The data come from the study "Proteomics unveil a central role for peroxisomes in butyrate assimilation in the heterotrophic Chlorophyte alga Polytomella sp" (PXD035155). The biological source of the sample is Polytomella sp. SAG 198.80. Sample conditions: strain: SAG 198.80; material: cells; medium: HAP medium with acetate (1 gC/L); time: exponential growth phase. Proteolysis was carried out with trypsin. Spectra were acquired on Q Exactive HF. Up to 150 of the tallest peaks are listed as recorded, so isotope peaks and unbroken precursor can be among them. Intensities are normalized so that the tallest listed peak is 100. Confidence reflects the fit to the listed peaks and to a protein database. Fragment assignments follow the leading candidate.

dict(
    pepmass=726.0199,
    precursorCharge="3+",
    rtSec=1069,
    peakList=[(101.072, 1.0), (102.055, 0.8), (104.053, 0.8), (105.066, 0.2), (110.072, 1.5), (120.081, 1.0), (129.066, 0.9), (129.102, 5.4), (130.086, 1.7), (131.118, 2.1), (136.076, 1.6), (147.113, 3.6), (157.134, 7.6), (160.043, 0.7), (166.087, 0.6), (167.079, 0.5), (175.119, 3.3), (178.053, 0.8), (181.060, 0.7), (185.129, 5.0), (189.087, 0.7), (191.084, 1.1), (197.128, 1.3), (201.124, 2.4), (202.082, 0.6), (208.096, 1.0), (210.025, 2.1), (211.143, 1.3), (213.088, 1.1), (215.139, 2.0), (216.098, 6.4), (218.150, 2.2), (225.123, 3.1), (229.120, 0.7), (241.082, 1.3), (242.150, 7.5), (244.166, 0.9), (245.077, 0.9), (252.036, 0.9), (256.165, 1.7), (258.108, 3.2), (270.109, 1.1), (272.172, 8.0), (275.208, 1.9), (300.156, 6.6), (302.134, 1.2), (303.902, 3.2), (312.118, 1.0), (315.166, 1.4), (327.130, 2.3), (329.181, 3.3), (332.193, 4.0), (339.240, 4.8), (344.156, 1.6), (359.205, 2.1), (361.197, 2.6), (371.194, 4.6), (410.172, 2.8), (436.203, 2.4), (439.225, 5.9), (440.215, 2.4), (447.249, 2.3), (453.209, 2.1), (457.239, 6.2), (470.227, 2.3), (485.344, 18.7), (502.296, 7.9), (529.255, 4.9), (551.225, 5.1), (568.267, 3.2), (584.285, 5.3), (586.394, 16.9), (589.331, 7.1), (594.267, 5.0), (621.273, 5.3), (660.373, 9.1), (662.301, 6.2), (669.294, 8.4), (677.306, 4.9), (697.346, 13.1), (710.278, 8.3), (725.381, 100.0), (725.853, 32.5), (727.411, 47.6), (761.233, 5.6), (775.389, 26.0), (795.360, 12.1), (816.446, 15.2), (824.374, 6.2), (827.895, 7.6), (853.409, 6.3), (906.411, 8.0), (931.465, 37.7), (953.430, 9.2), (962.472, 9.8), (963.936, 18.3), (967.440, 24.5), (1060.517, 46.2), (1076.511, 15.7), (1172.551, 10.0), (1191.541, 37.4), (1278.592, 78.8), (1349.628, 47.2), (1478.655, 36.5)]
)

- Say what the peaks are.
    101.072 Imm-Q
  102.055 Imm-E
  104.053 Imm-M
  129.102 y1-18
  130.086 y1-17
  147.113 y1
  211.143 internal PL
  216.098 internal QS
  225.123 b2-17
  242.150 b2
  245.077 internal ED
  258.108 internal QE
  275.208 y2
  329.181 b3
  339.240 internal PLK
  344.156 internal QSQ
  371.194 internal LQE
  439.225 b4-18
  440.215 b4-17
  457.239 b4
  485.344 y4
  586.394 y5
  795.360 y14-17^2
  816.446 y7
  931.465 y8
  1060.517 y9
  1191.541 y10
  1278.592 y11
  1349.628 y12
  1478.655 y13

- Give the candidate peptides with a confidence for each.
  IQSQLQEASMEDDDTPLKK (confidence 99%)

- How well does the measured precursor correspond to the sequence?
  Against the calculated m/z of 726.0195, the error is +0.6 ppm.

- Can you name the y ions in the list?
  y1, y2, y4, y5, y7, y8, y9, y10, y11, y12 and y13.